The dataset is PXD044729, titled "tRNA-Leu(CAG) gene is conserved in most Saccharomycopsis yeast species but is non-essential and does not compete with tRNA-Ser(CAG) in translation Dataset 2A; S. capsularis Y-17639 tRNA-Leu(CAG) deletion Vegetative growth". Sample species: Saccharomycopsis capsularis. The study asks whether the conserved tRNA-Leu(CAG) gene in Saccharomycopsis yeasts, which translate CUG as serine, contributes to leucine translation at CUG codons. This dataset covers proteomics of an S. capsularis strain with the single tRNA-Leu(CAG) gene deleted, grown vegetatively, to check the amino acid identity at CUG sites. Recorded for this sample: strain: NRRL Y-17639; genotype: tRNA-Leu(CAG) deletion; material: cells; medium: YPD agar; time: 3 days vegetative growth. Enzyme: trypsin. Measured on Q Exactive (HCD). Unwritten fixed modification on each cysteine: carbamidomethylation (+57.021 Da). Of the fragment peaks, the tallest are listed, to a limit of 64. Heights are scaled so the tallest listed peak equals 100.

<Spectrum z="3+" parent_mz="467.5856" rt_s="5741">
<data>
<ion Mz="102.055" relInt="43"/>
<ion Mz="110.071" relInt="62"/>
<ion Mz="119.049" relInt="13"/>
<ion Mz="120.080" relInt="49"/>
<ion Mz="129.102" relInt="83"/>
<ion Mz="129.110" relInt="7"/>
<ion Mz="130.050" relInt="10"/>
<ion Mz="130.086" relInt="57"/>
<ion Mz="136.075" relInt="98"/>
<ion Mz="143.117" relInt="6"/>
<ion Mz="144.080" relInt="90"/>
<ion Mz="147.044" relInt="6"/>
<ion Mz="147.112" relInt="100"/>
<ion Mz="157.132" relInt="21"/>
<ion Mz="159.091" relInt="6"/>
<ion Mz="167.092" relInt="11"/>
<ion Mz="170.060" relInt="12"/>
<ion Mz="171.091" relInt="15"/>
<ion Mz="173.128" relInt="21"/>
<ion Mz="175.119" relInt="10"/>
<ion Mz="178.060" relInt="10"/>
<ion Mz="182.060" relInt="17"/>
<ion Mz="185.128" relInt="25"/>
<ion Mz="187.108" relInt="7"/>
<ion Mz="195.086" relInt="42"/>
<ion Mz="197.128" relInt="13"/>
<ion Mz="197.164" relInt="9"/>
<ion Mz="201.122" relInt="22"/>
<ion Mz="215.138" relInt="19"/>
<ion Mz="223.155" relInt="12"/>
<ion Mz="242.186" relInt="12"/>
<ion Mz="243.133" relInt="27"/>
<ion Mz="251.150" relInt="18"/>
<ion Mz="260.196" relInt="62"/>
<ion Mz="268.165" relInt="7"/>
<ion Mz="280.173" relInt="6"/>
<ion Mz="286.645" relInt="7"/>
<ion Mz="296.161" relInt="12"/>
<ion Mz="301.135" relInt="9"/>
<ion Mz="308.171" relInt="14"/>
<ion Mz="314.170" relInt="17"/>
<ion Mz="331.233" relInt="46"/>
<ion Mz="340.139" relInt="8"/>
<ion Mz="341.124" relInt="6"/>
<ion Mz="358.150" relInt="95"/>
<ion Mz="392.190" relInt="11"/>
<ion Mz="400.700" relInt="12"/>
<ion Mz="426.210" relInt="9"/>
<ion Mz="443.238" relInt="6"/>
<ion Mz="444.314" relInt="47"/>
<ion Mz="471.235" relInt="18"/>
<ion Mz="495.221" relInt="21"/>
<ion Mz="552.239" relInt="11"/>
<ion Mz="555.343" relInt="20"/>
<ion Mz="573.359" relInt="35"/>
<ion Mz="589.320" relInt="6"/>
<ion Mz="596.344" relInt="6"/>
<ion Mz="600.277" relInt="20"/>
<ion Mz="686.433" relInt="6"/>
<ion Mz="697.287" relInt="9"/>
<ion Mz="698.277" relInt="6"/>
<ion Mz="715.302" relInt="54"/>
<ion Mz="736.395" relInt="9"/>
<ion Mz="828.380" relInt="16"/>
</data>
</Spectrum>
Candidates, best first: unassigned